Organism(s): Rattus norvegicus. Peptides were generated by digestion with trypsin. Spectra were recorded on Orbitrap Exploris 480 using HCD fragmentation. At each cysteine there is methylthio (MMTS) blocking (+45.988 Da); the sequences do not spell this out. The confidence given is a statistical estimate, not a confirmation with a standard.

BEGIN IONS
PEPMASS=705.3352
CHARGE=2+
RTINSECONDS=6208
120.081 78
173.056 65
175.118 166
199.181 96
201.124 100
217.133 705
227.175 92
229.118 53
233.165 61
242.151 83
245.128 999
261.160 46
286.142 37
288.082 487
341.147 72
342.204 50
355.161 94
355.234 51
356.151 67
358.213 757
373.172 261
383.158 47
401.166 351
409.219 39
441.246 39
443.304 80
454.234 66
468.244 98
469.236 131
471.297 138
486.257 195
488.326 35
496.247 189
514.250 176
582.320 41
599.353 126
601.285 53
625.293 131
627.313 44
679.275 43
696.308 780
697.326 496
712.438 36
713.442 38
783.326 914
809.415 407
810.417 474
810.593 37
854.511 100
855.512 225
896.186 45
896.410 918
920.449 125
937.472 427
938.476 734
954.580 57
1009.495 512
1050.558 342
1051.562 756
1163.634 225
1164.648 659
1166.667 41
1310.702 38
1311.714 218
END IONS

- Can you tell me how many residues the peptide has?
  The peptide has 12 residues.

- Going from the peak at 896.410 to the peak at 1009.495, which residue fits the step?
  Subtraction gives 113.085, which matches the residue mass of leucine or isoleucine (L/I) (113.084).

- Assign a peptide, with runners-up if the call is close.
  GDDILLSPCFQR
Confidence: 99%

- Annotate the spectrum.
  175.118	y1
783.326	y6
896.410	y7
1009.495	y8
173.056	b2
288.082	b3
401.166	b4
514.250	b5
679.275	y5-NH3
383.158	b4-H2O
373.172	a4
486.257	a5
342.204	DIL internal
120.081	imm(F)

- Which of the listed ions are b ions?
  b2, b3, b4 and b5.

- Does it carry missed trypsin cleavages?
  Zero missed sites.